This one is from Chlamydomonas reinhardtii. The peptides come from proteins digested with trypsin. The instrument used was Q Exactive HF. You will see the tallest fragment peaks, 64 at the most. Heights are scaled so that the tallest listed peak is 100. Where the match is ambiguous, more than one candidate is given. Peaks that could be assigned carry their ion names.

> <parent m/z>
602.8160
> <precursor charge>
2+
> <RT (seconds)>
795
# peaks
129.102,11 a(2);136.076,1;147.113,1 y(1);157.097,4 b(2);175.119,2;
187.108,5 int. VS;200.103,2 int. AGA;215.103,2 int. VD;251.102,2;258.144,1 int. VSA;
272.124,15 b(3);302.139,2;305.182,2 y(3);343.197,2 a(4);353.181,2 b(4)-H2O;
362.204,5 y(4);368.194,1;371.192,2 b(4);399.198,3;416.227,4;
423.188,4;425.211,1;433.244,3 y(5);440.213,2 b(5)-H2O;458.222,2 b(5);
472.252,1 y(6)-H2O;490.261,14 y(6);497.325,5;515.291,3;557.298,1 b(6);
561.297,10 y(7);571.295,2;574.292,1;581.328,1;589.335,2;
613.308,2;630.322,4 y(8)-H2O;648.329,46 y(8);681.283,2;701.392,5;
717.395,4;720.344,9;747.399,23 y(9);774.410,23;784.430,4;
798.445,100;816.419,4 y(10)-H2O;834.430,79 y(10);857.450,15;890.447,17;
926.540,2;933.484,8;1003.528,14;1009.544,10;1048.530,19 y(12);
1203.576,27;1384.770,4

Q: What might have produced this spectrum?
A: GVDVSVSAGAGSAK (90%)

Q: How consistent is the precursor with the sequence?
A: Referenced to the computed m/z of 602.8120, the error is +6.6 ppm.